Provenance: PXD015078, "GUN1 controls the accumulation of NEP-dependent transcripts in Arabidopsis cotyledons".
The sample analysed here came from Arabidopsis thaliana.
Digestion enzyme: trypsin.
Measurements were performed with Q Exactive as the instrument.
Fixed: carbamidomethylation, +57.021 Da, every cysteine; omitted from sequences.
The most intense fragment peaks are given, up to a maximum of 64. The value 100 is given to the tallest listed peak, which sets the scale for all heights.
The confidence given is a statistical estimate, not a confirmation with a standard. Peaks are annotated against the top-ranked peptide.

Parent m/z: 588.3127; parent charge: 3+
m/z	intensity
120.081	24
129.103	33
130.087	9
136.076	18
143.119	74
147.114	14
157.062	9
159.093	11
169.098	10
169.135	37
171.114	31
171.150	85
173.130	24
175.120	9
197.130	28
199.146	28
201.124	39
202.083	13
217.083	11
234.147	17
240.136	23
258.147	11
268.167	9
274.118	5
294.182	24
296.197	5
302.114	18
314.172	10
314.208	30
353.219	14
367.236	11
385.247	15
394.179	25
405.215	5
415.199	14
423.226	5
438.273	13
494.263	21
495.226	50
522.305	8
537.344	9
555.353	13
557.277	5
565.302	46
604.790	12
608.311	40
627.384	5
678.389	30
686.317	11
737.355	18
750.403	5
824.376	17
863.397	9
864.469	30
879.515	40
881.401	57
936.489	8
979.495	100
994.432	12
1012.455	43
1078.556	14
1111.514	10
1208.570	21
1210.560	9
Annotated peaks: y1 = 147.11, y2 = 234.15, y3 = 394.18, y4 = 495.23, y5 = 608.31, y6 = 737.36, y7 = 824.38, y8 = 881.40, y9 = 1012.46, y10 = 1111.51, y11 = 1208.57, y11 2+ = 604.79, b2 = 171.11, b3 = 258.15, b6 = 555.35, y1-H2O = 129.10, y1-NH3 = 130.09, y8-H2O = 863.40, y9-H2O = 994.43, b3-H2O = 240.14, b4-H2O = 353.22, b6-H2O = 537.34, a2 = 143.12, internal APV = 268.17, internal SLL-H2O = 296.20, internal SLL = 314.21, internal SLLA = 385.25
Best candidate: AVSLLAPVMGSEITCSK
Chance of being right: 99%
Lower-ranked matches: n/a
Elemental formula: C75H131N19O25S2
Explained intensity: 44%
Bonds covered: 13 of 16
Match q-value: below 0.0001
Order not shown by the fragments: A1-V2, L4-A6